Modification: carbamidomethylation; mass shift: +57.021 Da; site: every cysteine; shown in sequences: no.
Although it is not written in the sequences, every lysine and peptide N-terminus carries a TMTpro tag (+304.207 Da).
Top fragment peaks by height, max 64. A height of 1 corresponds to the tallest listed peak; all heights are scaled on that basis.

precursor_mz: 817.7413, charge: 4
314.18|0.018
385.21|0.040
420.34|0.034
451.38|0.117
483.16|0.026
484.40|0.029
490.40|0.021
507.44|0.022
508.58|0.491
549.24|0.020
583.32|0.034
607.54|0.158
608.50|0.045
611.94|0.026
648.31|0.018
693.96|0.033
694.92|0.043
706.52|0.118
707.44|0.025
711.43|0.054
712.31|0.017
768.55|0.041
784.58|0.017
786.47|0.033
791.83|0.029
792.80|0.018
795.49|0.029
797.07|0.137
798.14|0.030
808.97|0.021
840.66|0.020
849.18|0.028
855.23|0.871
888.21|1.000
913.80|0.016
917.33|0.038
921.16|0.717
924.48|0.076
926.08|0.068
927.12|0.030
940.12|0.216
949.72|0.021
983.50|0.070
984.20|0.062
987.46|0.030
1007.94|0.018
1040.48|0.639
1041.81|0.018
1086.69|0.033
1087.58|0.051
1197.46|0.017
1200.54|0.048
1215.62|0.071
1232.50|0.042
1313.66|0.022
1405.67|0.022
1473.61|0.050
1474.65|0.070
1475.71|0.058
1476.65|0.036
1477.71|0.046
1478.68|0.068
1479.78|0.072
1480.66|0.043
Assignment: QKVPDVLFTTIDLPTDAVVVGK
Estimated confidence: confident
Modifications: only the fixed ones | Elemental formula: C132[13C]21H254N28[15N]6O42 | Monoisotopic mass: 3266.9312 Da | Precursor error: +1.5 ppm | Share of listed intensity explained: 27% | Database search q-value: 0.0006 | Protein match: C2 domain-containing protein 5 (C2cd5, Q7TPS5) | Organism: Mus musculus
Annotation: 451.38 = y1; 508.58 = y2; 607.54 = y3; 706.52 = y4; 768.55 = b8^2; 926.08 = b11^2; 1040.48 = b13^2; 1232.50 = b17^2; 490.40 = y2-18; 608.50 = y3 isotope; 707.44 = y4 isotope

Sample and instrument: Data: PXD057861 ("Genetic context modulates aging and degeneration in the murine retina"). The sample analysed here came from Mus musculus. Conditions of this sample: material: retina; mixed conditions: nine mouse strains at 4, 12 and 18 months, both sexes, plus pooled carrier channel. The protease here was trypsin. These are CID spectra acquired on Orbitrap Eclipse. Low-resolution MS/MS; allow 0.5 m/z on fragment masses.